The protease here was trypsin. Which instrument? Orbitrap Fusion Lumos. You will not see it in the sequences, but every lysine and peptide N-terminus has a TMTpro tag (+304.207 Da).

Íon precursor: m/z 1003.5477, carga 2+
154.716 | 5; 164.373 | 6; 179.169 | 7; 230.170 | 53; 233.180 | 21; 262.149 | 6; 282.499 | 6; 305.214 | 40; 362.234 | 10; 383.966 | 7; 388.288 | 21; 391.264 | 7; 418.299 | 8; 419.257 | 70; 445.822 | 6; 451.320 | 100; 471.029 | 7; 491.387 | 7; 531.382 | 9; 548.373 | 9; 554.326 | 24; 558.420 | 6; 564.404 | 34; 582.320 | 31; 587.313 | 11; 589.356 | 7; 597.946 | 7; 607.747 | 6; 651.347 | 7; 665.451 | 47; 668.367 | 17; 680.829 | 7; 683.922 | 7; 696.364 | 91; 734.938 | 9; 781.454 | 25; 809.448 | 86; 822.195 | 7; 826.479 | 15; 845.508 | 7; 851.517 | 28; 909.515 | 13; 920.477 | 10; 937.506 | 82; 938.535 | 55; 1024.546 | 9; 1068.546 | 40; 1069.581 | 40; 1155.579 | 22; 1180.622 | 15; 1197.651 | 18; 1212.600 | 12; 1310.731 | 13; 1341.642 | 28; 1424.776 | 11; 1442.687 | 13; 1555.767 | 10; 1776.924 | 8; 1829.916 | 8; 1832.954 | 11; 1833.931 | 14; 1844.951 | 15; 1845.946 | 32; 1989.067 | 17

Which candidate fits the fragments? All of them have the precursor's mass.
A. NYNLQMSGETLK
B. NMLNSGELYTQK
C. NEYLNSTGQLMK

The answer is A. Matched ions (b and y): 19 for A, 3 for B and 3 for C.

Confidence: near certain
Identified fragments:
mz,ion
305.21,intact tag
391.26,a1
419.26,b1
451.32,y1
554.33,a2
564.40,y2
582.32,b2
665.45,y3
668.37,a3
696.36,b3
781.45,a4
809.45,b4
851.52,y5
909.52,a5
920.48,b5-NH3
937.51,b5
1068.55,b6
1069.58,y7
1155.58,b7
1180.62,y8-NH3
1197.65,y8
1212.60,b8
1310.73,y9
1341.64,b9
1424.78,y10
1442.69,b10
1555.77,b11